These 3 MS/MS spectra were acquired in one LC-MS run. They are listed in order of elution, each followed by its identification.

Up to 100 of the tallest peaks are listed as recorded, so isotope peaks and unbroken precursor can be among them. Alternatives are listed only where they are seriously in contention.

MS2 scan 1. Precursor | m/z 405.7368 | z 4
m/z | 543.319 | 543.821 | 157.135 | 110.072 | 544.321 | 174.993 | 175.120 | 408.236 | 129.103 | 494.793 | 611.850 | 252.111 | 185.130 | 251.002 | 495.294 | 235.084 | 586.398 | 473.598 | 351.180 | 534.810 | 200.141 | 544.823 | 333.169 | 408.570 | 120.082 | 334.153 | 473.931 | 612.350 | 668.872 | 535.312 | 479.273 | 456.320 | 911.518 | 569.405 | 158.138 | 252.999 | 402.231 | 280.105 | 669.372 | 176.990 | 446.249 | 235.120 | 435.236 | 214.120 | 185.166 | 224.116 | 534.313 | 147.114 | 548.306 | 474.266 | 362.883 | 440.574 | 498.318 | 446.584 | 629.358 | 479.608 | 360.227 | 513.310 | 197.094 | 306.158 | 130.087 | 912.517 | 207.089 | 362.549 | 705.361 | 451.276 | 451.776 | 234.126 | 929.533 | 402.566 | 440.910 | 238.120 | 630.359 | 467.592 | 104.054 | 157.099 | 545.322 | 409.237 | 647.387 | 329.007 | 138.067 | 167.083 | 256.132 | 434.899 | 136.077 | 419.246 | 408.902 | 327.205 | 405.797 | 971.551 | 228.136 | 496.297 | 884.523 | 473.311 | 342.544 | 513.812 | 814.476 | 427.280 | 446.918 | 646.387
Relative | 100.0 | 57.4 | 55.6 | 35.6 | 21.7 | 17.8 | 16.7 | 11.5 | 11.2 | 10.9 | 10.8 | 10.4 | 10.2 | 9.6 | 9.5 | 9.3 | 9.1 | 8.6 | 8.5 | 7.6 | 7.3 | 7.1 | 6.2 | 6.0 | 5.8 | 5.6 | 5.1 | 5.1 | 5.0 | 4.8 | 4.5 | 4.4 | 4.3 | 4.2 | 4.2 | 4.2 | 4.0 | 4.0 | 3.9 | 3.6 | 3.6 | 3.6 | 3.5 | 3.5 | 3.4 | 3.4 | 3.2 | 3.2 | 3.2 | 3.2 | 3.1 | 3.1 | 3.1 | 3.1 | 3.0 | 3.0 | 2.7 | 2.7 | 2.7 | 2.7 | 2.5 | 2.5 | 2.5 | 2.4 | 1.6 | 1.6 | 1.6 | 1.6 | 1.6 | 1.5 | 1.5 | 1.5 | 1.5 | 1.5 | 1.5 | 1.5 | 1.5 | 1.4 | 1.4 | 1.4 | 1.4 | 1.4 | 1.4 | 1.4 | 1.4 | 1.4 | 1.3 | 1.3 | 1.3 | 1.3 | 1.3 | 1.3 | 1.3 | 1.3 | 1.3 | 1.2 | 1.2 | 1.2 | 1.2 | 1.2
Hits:
#1 AIVNHPSAALMALRR (prob. 99%)
Error: +5.6 ppm | Source protein: AT-rich interactive domain-containing protein 2 (ARID2, Q68CP9)
Ion assignments: y10(2+) 543.319 | y10(2+)+i 543.821 | a2 157.135 | immonium H 110.072 | y10(2+)+2i 544.321 | y1 175.120 | y11(3+) 408.236 | y9(2+) 494.793 | y11(2+) 611.850 | int NH 252.111 | b2 185.130 | y9(2+)+i 495.294 | int VNH 351.180 | y10-NH3(2+) 534.810 | y10(2+)+3i 544.823 | y11(3+)+i 408.570 | y11(2+)+i 612.350 | y12(2+) 668.872 | y10-NH3(2+)+i 535.312 | y13(3+) 479.273 | a2+i 158.138 | y12(2+)+i 669.372 | y12(3+) 446.249 | int HP 235.120 | int VN 214.120 | int NH-CO 224.116 | y10-H2O(2+) 534.313 | y10(3+)+i 362.883 | y4-NH3 498.318 | y12(3+)+i 446.584 | y5-NH3 629.358 | y13(3+)+i 479.608 | y10(3+) 362.549 | y8(2+) 451.276 | y8(2+)+i 451.776 | int PSA-H2O 238.120 | y5-NH3+i 630.359 | immonium M 104.054 | y11(3+)+3i 409.237 | int PSA 256.132 | y11(3+)+2i 408.902 | int IVN 327.205 | y9-NH3 971.551 | y8-NH3 884.523 | y3-NH3 427.280 | y12(3+)+2i 446.918 | y5 646.387

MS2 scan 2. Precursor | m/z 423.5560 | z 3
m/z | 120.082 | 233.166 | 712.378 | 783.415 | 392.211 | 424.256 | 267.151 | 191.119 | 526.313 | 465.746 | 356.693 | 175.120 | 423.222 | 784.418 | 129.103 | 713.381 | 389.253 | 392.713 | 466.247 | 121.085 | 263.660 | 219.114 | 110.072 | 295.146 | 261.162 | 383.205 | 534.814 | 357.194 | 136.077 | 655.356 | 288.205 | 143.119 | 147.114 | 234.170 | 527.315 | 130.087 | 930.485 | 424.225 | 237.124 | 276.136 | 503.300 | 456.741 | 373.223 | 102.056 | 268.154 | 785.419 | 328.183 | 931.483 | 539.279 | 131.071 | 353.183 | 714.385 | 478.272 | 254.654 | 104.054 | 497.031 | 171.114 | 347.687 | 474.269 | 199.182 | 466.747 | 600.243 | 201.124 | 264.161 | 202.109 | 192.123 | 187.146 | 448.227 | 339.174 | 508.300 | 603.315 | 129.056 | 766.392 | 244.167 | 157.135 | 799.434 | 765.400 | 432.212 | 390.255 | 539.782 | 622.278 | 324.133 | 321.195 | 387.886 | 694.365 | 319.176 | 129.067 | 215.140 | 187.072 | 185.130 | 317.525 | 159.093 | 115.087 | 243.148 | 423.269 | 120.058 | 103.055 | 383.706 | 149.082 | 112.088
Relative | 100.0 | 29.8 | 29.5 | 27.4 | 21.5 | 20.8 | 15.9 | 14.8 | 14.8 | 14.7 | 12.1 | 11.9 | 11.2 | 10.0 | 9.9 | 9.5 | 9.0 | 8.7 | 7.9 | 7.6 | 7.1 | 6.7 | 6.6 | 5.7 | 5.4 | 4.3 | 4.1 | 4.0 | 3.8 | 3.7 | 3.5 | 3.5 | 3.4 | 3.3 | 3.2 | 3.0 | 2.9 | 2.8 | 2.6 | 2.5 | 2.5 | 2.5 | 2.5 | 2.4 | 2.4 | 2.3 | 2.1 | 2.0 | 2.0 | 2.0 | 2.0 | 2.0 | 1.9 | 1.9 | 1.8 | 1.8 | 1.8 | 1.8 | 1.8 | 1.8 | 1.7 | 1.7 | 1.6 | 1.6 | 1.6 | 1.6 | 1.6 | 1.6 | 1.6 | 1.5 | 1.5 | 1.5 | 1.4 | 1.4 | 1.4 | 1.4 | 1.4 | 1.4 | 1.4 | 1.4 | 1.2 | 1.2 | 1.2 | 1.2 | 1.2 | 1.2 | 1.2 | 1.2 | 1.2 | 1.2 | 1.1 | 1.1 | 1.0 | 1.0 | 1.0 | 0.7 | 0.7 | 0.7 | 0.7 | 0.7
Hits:
#1 QAEEREHTLR (prob. 90%)
Error: +15.2 ppm | Source protein: TRIO and F-actin-binding protein (TRIOBP, Q9H2D6)
Ion assignments: y4 526.313 | y1 175.120 | y3 389.253 | y4(2+) 263.660 | immonium H 110.072 | y5 655.356 | y2 288.205 | y4+i 527.315 | immonium E 102.056 | y5(2+) 328.183 | y4-H2O(2+) 254.654 | y4(2+)+i 264.161 | y4-H2O 508.300 | y3+i 390.255 | y5-H2O(2+) 319.176 | immonium R-NH3 112.088

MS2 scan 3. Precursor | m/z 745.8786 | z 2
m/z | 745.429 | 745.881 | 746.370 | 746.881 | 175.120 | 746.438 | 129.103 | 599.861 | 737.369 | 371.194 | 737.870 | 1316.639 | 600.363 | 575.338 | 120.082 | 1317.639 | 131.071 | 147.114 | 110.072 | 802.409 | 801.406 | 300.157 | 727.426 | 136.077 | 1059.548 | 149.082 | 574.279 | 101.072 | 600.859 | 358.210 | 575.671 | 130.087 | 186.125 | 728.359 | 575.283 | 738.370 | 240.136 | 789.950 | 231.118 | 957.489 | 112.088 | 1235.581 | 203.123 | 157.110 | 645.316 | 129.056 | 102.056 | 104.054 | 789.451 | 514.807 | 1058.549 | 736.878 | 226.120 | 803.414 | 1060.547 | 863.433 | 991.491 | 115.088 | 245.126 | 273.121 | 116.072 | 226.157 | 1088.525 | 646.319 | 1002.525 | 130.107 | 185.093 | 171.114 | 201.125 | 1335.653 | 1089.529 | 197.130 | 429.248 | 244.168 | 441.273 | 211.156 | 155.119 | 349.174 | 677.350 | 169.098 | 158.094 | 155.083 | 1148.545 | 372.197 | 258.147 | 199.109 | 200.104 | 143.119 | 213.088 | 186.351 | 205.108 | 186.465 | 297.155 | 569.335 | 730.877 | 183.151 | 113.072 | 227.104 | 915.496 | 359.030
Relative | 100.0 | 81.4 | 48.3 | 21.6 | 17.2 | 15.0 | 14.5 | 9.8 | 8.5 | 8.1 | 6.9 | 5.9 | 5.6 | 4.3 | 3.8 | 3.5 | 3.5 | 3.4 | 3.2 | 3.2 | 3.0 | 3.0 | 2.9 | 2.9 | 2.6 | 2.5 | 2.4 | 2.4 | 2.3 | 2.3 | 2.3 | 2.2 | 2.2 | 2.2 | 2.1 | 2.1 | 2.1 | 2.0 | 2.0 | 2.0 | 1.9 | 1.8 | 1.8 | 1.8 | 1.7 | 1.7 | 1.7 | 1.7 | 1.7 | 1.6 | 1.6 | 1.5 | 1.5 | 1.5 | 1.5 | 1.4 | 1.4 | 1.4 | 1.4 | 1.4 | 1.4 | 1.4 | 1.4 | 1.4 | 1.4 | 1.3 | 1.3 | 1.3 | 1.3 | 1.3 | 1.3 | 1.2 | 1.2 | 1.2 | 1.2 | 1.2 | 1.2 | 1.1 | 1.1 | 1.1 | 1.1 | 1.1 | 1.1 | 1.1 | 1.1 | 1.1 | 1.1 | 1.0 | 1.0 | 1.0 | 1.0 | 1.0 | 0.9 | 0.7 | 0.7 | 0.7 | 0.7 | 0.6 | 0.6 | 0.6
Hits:
#1 RVSPSAEMVMIDR (prob. 99%)
Error: +3.0 ppm | Source protein: BRD4-interacting chromatin-remodeling complex-associated protein (BICRA, Q9NZM4)
Ion assignments: prec(2+) 745.881 | y1 175.120 | prec-NH3(2+) 737.369 | int VSPS 371.194 | prec-NH3(2+)+i 737.870 | b12 1316.639 | b12+i 1317.639 | prec-NH3(2+)+2i 738.370 | b9 957.489 | immonium R-NH3 112.088 | y11 1235.581 | y1-H2O 157.110 | immonium E 102.056 | immonium M 104.054 | prec-H2O(2+) 736.878 | y2-NH3 273.121 | b10 1088.525 | b10+i 1089.529 | y1-NH3 158.094 | y10 1148.545 | int VSPS+i 372.197

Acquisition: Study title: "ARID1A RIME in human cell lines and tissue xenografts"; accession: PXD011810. The analysed material came from Homo sapiens. The study identifies chromatin-bound proteins interacting with ARID1A, BRG1 and estrogen receptor alpha in MCF7 breast cancer cells, and with estrogen receptor alpha in ER-positive patient-derived xenografts, using RIME (rapid immunoprecipitation mass spectrometry of endogenous proteins). IgG pull-downs serve as controls, and xenograft samples were quantified by TMT-multiplexed qPLEX-RIME. Sample conditions: treatment: BRG1 immunoprecipitation; extract: chromatin-bound proteins (RIME); method: Q Exactive HF, data-dependent MS2, label-free. The digestion used trypsin. Fragmentation by HCD.